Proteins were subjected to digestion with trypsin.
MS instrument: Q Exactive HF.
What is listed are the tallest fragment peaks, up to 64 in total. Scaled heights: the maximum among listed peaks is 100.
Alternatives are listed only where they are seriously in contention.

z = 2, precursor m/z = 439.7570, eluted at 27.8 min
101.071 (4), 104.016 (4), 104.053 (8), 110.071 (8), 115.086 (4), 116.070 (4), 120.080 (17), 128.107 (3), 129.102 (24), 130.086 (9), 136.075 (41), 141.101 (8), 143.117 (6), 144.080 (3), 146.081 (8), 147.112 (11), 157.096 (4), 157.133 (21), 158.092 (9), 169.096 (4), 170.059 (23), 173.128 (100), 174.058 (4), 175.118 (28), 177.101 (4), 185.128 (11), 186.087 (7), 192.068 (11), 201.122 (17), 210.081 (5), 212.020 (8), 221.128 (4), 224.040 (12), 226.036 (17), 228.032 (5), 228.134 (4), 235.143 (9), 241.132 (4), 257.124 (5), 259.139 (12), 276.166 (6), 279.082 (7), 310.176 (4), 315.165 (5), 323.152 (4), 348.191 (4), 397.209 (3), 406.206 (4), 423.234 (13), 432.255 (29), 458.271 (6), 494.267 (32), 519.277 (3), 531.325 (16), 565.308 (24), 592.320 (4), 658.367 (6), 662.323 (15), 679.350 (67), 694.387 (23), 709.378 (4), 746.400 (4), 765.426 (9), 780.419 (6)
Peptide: LAYVGVTR
Match confidence: 0.99
Theoretical neutral mass: 877.5022 Da
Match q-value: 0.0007
Observed mass: 877.499 Da
Identified fragments: 136.075 -> imm. Y; 157.133 -> a2; 158.092 -> y1-NH3; 175.118 -> y1; 185.128 -> b2; 259.139 -> y2-NH3; 276.166 -> y2; 348.191 -> b3; 432.255 -> y4; 531.325 -> y5; 694.387 -> y6; 765.426 -> y7
Likely interfering peptide: SLNAAFTR, 2+, precursor 440.24. Ions: 201.122 -> b2; 315.165 -> b3; 423.234 -> y3; 494.267 -> y4; 565.308 -> y5; 679.350 -> y6